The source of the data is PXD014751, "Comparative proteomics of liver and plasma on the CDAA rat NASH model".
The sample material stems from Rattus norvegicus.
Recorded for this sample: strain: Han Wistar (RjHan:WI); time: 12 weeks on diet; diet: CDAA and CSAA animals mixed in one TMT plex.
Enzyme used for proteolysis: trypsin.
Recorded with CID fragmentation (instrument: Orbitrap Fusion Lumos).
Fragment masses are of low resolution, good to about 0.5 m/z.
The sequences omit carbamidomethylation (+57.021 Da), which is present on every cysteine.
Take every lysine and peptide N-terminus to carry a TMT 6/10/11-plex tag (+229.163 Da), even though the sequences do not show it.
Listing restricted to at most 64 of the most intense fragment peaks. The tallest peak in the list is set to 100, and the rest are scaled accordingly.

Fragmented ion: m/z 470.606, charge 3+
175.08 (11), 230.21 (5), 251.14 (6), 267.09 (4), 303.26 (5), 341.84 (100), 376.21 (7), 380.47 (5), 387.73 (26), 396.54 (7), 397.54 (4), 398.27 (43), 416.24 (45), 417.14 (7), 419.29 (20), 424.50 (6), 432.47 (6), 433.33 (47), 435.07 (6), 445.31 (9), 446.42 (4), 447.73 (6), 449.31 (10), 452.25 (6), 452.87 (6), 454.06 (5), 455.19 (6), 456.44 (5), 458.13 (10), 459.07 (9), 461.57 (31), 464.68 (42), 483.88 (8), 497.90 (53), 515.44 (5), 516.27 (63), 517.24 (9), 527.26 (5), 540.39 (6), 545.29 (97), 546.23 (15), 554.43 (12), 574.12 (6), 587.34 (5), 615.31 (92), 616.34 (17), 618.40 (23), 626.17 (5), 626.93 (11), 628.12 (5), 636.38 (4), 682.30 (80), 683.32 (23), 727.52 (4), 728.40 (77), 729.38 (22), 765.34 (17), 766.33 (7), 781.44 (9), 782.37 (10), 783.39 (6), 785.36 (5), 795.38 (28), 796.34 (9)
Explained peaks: 341.84 [y5²⁺] | 545.29 [y4] | 615.31 [b4] | 682.30 [y5] | 728.40 [b5] | 516.27 [b3] | 497.90 [b7²⁺] | 433.33 [b6²⁺] | 416.24 [y3] | 398.27 [y6²⁺] | 464.68 [prec-H2O³⁺] | 795.38 [y6] | 618.40 [b9²⁺] | 683.32 [y5 13C] | 729.38 [b5 13C] | 616.34 [b4 13C] | 546.23 [y4 13C] | 554.43 [b8²⁺] | 175.08 [y1] | 517.24 [b3 13C] | 796.34 [y6 13C] | 445.31 [b2] | 540.39 [y9²⁺] | 447.73 [y7²⁺] | 587.34 [a4] | 527.26 [y4-H2O]
Peptide: TNAVLHEIQR
P(correct): 99%
Modifications: only the fixed ones; Matched intensity: 75%; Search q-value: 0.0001; Protein match: unspecific monooxygenase (Cyp2t1, E9PSZ7); Residues: 363-372; Protein's organism: Rattus norvegicus; Measured neutral mass: 1408.796 Da; Specificity: one end was not made by the enzyme